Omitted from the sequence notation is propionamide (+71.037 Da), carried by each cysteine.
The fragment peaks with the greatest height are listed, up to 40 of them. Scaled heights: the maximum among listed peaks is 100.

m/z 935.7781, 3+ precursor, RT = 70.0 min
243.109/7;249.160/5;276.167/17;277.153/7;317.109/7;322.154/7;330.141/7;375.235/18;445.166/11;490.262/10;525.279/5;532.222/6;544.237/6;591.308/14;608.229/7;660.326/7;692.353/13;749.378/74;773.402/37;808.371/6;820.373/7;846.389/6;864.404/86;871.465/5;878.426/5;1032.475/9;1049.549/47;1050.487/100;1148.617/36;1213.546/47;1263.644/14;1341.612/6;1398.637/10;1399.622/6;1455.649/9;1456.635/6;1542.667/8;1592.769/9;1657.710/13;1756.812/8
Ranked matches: {"KLSSDEIYLVDSGGQYWDGTTDVTR": "confident, 99%"}
Calculated monoisotopic mass: 2804.3141 Da
From protein: Xaa-Pro aminopeptidase 2 (XPNPEP2, E1B735)
Position in protein: 439-463
Species: Bos taurus
Order taken from the database: K1-E6, Y8-L9, T24-R25
Assigned peaks: 243.109: int(GGQ); 249.160: int(IY-28); 276.167: y2; 277.153: int(IY); 317.109: int(DSGG); 322.154: b6-17^2; 330.141: int(SGGQ); 375.235: y3; 490.262: y4; 525.279: b9^2; 591.308: y5; 660.326: b6; 692.353: y6; 749.378: y7; 773.402: b7; 846.389: y8-18; 864.404: y8; 878.426: b16^2; 1032.475: y9-18; 1049.549: b9; 1050.487: y9; 1148.617: b10; 1213.546: y10; 1263.644: b11; 1341.612: y11; 1398.637: y12; 1455.649: y13; 1542.667: y14; 1592.769: b15; 1657.710: y15

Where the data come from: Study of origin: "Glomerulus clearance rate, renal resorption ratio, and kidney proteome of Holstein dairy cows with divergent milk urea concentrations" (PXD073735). Sample source (organism): Bos taurus. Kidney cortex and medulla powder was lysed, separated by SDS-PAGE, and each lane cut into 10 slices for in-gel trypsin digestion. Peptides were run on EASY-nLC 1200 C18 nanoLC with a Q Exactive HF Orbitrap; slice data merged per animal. Recorded for this sample: strain: German Holstein; material: kidney cortex and medulla; medium: total mixed ration, 15% crude protein. The proteins underwent trypsin digestion. Analysis was carried out on Q Exactive HF.